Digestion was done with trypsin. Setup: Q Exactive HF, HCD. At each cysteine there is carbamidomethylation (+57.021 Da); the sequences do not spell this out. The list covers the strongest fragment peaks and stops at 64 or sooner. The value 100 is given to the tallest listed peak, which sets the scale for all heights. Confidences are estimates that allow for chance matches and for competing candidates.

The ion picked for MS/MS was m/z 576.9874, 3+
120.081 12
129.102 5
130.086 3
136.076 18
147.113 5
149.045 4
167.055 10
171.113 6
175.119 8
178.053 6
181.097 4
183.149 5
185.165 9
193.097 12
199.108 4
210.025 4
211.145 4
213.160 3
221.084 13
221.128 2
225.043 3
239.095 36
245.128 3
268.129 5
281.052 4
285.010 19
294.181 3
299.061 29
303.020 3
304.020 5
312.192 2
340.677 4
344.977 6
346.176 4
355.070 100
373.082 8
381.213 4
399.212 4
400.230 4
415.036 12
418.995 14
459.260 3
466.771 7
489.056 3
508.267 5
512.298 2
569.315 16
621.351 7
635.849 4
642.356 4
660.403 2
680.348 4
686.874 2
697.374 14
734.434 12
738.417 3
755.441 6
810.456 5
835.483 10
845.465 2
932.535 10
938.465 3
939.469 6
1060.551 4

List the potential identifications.
LPFTPLSYIQGLSHR - near certain, 98%

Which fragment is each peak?
175.119 y1+; 399.212 y3+; 512.298 y4+; 569.315 y5+; 697.374 y6+; 810.456 y7+; 1060.551 y9+; 635.849 y11++; 211.145 b2+; 459.260 b4+; 680.348 y6-NH3+; 340.677 y6-NH3++; 738.417 b7-H2O+; 183.149 a2+; 294.181 internal-TPL-H2O; 312.192 internal-TPL; 346.176 internal-PFT; 120.081 F immonium; 136.076 Y immonium

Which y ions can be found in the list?
y1, y3, y4, y5, y6, y7, y9 and y11.